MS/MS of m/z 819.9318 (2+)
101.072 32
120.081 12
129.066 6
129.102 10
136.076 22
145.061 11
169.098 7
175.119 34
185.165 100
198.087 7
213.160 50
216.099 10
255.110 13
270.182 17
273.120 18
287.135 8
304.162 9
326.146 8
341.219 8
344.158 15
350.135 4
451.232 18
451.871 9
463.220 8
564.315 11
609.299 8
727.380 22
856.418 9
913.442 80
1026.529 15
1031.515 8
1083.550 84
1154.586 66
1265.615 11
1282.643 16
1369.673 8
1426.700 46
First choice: LVGSQAGLGEYLFER (prob. 0.99)
Precursor error: +4.7 ppm; Share of listed intensity explained: 93%; Bond coverage: 13 of 14; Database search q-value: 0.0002; Observed mass: 1637.849 Da; Order not fixed by the main ion series: L1-V2
What each peak is:
ion	m/z
y1	175.119
y2	304.162
y3	451.232
y4	564.315
y5	727.380
y6	856.418
y7	913.442
y8	1026.529
y9	1083.550
y10	1154.586
y11	1282.643
y12	1369.673
y13	1426.700
b2	213.160
b3	270.182
y2-17	287.135
y11-17	1265.615
a2	185.165
internal AG	129.066
internal GS	145.061
internal SQ-18	198.087
internal SQ	216.099
internal GSQ-18	255.110
internal GSQ	273.120
internal GSQA	344.158
internal GEY	350.135
internal LGEY	463.220
Imm-Q	101.072
Imm-F	120.081
Imm-Y	136.076

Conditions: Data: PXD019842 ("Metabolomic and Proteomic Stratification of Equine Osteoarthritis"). Sample species: Equus caballus. Sample conditions: material: synovial fluid; extract: ProteoMiner depleted. Protease: trypsin. The instrument used was Q Exactive.